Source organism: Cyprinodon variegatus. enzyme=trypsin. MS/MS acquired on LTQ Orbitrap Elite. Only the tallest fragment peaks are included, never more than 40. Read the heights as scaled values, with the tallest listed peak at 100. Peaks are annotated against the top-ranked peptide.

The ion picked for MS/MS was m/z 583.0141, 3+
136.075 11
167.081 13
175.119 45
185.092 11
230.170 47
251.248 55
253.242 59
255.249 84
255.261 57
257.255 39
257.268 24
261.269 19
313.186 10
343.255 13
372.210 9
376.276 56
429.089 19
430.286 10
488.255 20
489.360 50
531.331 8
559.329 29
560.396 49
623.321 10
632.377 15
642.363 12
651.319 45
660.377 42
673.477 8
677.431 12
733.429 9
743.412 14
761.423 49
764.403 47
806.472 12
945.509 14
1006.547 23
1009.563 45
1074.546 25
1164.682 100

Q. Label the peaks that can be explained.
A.
* 376.276 = y1
* 489.360 = y2
* 560.396 = y3
* 761.423 = b5
* 230.170 = tag ion
* 660.377 = b4
* 559.329 = b3
* 1074.546 = b8
* 632.377 = a4
* 743.412 = b5-H2O
* 945.509 = b7
* 343.255 = b1
* 642.363 = b4-H2O
* 430.286 = b2
* 733.429 = a5
* 673.477 = y4
* 531.331 = a3

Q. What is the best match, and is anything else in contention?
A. [+229.1629]-ISETTPSELAIK[+229.1629] (confidence 99%)

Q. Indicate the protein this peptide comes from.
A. Fructose-bisphosphate aldolase (A0A3Q2CGC9), residues 154 to 165.

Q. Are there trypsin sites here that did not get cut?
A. Zero.

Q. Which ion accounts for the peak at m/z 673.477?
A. The ion y4 accounts for m/z 673.477: the last 4 residues (LAIK), charge 1+.